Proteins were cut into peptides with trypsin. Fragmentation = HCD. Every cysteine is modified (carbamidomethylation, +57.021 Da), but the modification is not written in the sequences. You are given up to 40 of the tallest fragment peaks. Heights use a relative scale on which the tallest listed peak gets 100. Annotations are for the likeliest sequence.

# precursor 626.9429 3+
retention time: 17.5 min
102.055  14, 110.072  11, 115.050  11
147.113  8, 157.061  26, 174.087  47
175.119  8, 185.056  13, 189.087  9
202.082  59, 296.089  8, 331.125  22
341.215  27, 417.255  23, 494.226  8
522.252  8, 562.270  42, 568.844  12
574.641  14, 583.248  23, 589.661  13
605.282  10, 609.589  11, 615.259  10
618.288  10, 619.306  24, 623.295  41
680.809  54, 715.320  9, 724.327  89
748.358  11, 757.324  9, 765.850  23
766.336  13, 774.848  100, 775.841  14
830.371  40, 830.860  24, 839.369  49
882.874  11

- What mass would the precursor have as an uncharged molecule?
  Subtract 1.00728 from the m/z and multiply the result by 3: 1877.807 Da.

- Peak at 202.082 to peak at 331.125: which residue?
  The residue matching the gap of 129.043 is glutamate (E), residue mass 129.043.

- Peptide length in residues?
  Length: 17 residues.

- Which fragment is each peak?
  imm. E at 102.055; imm. H at 110.072; y1 at 147.113; a2 at 174.087; b2-NH3 at 185.056; int(TS) at 189.087; b2 at 202.082; b3 at 331.125; y3 at 417.255; y9²⁺ at 522.252; y11²⁺ at 623.295; y12²⁺ at 680.809; y13-H2O²⁺ at 715.320; y13²⁺ at 724.327; y6 at 748.358; y14-H2O²⁺ at 765.850; y14-NH3²⁺ at 766.336; y14²⁺ at 774.848; y15-H2O²⁺ at 830.371; y15-NH3²⁺ at 830.860; y15²⁺ at 839.369

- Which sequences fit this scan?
  - NSETSDTTGTHESDRNK (prob. 99%)